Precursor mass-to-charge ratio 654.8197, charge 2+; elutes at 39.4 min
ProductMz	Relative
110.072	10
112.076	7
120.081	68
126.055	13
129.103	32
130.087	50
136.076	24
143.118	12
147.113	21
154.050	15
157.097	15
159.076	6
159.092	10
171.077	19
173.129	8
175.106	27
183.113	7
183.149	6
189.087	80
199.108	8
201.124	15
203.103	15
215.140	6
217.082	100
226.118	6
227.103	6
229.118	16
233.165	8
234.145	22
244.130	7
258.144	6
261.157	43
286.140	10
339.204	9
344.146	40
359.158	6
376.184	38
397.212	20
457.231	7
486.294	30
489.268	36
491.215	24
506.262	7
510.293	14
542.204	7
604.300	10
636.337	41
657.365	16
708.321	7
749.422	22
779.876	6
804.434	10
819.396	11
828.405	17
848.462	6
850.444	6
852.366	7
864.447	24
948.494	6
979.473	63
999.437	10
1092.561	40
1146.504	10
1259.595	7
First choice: SEIDDLFLDNK, probability 0.99
PTMs: none | Molecular formula: C57H89N13O22 | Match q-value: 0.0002 | Precursor neutral mass: 1307.625 Da | Cleavage: one end was not made by the enzyme | Order not shown by the fragments: S1-E2
What each peak is: 147.11 -> y1, 261.16 -> y2, 376.18 -> y3, 489.27 -> y4, 636.34 -> y5, 749.42 -> y6, 864.45 -> y7, 979.47 -> y8, 1092.56 -> y9, 217.08 -> b2, 129.10 -> y1-H2O, 130.09 -> y1-NH3, 244.13 -> y2-NH3, 359.16 -> y3-NH3, 189.09 -> a2, 201.12 -> int ID-CO, 229.12 -> int ID, 344.15 -> int IDD, 457.23 -> int IDDL, 491.22 -> int DDLF, 120.08 -> immonium F

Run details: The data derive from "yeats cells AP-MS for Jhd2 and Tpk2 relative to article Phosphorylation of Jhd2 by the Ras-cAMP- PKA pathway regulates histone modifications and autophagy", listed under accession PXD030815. The origin of the sample is Saccharomyces cerevisiae. The sample: material: affinity-purified protein complexes from cell lysate; medium: YPD rich medium; time: grown to OD600 1.0; extract: anti-FLAG or IgG bead affinity purification, on-bead trypsin digest. The digest was prepared with trypsin. Spectra were recorded on Q Exactive HF using HCD fragmentation.